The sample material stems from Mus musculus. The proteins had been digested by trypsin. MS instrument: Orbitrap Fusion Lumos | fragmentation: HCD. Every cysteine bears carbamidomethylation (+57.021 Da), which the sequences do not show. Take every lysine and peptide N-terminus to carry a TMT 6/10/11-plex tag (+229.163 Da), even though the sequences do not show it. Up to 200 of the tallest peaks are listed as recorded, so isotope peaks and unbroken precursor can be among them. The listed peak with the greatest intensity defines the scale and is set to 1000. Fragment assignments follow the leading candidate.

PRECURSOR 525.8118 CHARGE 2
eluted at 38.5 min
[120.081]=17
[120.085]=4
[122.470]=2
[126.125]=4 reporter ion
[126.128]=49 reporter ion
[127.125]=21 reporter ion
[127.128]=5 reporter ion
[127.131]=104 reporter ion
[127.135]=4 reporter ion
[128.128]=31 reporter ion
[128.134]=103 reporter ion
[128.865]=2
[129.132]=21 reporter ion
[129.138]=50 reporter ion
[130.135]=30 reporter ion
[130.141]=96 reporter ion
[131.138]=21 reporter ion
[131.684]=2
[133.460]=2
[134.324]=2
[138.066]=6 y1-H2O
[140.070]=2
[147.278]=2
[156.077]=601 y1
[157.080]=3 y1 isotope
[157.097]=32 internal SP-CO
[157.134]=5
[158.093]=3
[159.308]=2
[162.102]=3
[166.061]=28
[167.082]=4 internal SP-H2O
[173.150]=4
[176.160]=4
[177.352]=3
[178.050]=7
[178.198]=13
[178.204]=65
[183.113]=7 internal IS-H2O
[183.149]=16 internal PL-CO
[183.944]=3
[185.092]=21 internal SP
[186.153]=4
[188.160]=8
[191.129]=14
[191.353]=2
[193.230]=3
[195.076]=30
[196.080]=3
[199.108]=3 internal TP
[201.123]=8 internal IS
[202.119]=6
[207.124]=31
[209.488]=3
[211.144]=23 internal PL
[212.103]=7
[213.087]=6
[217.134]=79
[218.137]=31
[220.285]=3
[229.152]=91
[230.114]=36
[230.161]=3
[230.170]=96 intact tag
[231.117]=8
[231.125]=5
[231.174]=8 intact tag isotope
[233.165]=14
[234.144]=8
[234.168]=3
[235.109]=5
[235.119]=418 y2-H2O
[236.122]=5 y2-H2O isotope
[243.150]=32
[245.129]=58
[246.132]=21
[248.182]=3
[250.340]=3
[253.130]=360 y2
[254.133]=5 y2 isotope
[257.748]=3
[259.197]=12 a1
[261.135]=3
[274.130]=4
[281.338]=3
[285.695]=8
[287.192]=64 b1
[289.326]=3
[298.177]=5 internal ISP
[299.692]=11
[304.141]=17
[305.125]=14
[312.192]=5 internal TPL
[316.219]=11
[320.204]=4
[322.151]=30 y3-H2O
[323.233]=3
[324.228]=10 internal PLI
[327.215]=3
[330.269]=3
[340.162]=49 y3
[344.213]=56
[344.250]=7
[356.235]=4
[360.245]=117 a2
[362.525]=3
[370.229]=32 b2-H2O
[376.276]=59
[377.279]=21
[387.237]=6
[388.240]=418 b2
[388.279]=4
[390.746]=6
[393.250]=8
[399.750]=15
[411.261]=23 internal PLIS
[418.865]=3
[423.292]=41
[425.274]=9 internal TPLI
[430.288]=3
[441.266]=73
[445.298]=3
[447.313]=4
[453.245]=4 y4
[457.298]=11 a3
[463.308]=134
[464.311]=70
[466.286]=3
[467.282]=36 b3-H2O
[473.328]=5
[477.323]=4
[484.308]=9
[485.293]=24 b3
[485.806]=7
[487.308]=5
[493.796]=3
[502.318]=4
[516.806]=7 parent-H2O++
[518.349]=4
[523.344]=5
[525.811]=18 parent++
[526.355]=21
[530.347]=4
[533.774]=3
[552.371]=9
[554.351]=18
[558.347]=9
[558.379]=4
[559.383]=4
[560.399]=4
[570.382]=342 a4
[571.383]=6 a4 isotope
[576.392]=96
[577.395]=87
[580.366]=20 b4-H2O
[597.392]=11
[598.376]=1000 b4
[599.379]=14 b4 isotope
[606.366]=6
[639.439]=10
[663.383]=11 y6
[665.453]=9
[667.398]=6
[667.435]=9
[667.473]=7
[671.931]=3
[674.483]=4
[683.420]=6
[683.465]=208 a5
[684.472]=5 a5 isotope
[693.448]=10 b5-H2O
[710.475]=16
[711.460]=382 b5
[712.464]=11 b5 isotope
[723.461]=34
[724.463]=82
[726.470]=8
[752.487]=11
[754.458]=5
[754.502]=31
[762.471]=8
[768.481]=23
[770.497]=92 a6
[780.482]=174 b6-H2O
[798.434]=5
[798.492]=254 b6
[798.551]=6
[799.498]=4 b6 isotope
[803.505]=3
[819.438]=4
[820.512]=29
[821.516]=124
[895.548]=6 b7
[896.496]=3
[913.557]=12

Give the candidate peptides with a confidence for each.
GTPLISPH [99%]